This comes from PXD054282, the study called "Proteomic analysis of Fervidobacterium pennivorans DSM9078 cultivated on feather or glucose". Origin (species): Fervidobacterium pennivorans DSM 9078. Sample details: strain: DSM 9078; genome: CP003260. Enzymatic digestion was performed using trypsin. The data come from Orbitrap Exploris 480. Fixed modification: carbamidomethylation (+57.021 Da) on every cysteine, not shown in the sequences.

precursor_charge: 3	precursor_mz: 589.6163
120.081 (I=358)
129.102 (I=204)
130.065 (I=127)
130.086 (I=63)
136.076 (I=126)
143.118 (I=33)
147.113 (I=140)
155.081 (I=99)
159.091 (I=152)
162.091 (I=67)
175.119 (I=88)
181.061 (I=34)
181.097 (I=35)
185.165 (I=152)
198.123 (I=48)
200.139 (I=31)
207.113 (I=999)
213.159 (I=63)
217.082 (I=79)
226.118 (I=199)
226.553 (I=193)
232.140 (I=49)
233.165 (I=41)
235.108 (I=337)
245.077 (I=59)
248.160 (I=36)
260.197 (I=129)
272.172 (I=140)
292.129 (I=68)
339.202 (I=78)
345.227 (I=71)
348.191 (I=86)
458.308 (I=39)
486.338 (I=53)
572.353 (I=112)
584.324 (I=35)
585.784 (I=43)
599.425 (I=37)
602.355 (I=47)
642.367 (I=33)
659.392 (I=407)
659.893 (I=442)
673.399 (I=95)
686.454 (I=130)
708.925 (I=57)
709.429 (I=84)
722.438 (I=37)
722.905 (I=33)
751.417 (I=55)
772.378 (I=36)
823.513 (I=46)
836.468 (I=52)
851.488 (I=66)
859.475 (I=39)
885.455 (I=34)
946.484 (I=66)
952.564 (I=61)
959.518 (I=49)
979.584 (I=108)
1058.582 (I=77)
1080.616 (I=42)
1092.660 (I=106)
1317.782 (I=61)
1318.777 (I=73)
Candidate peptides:
1. DEEGKDFSWTNLLGR - 0.99
PTMs: none
Molecular formula: C77H115N21O27
Theoretical neutral mass: 1765.8271 Da
Bonds covered: 8 of 14
From protein: Peroxiredoxin (Ferpe_0299, H9UA97)
Neutral mass: 1765.827 Da
Residues the ladder does not order: D1-E2, E3-S8
Peak annotations: y1 +R 175.119 | y2 +G 232.140 | y3 +L 345.227 | y4 +L 458.308 | y5 +N 572.353 | y6 +T 673.399 | y7 +W 859.475 | b2 +DE 245.077 | a2 217.082 | imm. F 120.081 | imm. W 159.091
Another precursor seems to contribute: SFLVPQLKEYSLVLK (3+, m/z 588.68): y1 147.113 | b2 235.108 | y2 260.197 | b3 348.191 | y7 851.488 | y8 979.584 | y9 1092.660 | y11 1317.782